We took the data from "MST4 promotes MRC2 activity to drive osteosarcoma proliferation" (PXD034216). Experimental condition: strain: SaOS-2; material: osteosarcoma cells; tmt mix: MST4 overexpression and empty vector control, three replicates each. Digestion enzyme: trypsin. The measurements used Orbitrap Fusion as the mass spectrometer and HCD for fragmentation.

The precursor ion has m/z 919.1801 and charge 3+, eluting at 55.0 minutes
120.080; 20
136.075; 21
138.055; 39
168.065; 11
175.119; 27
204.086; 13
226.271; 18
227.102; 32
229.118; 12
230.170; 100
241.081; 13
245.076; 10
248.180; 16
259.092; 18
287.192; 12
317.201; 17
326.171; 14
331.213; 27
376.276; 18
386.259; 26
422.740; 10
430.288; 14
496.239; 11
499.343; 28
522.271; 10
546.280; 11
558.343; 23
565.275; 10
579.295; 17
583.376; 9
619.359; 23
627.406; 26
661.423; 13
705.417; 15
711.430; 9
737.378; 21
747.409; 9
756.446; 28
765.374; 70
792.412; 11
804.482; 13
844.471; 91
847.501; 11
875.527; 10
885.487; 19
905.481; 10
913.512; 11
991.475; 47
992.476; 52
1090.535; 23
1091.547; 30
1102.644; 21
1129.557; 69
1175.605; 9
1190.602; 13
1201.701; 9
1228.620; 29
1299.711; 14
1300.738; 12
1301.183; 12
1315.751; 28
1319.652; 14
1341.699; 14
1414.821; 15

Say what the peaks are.
175.119	y1
661.423	y3
331.213	y3^2
1102.644	y7
1201.701	y8
1315.751	y9
1414.821	y10
287.192	b1
386.259	b2
499.343	b3
627.406	b4
756.446	b5
885.487	b6
1129.557	b8
1228.620	b9
1341.699	b10
913.512	prec-NH3^3
230.170	whole tag

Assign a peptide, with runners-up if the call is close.
(+229.16)-GVLQEEEDVLVNVNLVDK(+229.16)ER, probability 99%